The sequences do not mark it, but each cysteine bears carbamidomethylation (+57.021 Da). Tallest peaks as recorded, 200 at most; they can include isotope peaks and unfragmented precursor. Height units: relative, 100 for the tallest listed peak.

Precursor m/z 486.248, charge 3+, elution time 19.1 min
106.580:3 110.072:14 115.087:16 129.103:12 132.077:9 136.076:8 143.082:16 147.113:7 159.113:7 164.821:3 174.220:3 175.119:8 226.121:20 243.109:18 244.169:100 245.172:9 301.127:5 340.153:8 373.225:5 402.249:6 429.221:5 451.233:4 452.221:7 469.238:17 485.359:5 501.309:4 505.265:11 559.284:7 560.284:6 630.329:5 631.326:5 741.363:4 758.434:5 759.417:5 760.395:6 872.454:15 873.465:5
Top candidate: AAAAYHNQEVVQR
ID confidence: 0.99
Formula: C62H97N21O20
Explained intensity: 26%
Bonds covered: 6 of 12
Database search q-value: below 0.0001
Protein: CTP synthase (pyrG, Q97S93)
Residues: 447-459
Observed mass: 1455.722 Da
Order not shown by the fragments: A3-Y5, N7-E9, V11-Q12
Fragment assignments: b2 = 143.082 | a2 = 115.087 | y7 = 872.454 | immonium H = 110.072 | y8(2+) = 505.265 | immonium Y = 136.076 | y1 = 175.119 | y3 = 402.249 | y7 M+1 = 873.465 | y4 = 501.309

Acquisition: Species listed for the study: Streptococcus pneumoniae TIGR4 and Streptococcus pneumoniae D39. Recorded for this sample: strain: D39; genotype: wild type; material: cell lysate; extract: size-exclusion fractions 4-5, >10 kDa, SDS-PAGE band. Proteolysis was carried out with trypsin. Instrument = Q Exactive HF.